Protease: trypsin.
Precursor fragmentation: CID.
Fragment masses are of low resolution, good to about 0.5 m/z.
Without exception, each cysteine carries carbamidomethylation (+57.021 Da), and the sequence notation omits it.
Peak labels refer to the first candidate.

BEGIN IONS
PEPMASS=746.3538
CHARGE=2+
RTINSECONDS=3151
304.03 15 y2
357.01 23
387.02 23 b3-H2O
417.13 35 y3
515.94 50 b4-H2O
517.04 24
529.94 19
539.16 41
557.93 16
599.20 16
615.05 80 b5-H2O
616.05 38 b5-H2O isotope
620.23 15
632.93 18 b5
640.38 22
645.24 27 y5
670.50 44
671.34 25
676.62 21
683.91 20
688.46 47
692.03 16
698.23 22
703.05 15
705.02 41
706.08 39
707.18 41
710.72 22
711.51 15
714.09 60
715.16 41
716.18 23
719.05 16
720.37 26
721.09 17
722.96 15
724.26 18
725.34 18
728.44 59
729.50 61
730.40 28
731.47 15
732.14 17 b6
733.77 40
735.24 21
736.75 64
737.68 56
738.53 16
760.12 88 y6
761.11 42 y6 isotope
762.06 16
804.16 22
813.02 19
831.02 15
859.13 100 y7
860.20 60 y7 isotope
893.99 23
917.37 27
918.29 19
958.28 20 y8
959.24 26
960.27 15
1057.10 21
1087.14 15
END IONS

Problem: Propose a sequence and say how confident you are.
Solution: EM(ox)QEVVDDILER
Est. probability: 0.99
Close rivals: nothing close

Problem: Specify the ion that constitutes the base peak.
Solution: The peak at m/z 859.13 comes from y7, that is, the last 7 residues (VDDILER), charge 1+.

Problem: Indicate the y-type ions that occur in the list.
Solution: y2, y3, y5, y6, y7 and y8.

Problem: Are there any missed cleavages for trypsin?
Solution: No, none.

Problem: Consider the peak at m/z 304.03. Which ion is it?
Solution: Ion: y2. m/z: 304.03. Corresponds to the last 2 residues (ER), charge 1+.